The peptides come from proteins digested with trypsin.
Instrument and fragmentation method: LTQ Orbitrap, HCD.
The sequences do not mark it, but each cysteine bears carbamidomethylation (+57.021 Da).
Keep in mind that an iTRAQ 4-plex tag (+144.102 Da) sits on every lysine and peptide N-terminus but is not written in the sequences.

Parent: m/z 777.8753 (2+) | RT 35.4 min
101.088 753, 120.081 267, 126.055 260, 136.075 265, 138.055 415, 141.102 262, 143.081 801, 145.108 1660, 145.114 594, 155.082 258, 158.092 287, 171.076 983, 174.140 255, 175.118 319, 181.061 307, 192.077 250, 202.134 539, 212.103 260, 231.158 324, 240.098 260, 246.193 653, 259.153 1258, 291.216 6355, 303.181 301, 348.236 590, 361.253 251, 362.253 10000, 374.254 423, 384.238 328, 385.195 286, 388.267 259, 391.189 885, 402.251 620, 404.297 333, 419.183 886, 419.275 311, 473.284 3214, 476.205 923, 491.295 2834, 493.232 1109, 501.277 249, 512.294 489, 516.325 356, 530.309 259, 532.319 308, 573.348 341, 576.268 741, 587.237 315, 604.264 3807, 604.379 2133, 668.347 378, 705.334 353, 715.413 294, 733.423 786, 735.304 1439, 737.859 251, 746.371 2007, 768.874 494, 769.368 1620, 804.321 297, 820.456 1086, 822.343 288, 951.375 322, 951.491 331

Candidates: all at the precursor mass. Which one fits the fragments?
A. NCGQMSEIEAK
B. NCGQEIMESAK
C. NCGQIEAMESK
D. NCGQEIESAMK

The answer is A. The b and y ion matches total 14 for A, 7 for B, 6 for C and 6 for D.

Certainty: 0.99
Interpreted peaks:
ion	m/z
y2	362.253
y1	291.216
b4	604.264
y3-H2O	473.284
y3	491.295
y4	604.379
intact tag	145.108
precursor-NH3++	769.368
b5	735.304
b1	259.153
y6	820.456
b3	476.205
b2	419.183
a2	391.189
y5	733.423
a4	576.268
precursor-H2O++	768.874
y7	951.491
a1	231.158
b7	951.375
b4-NH3	587.237
b6-H2O	804.321
y5-H2O	715.413
b6	822.343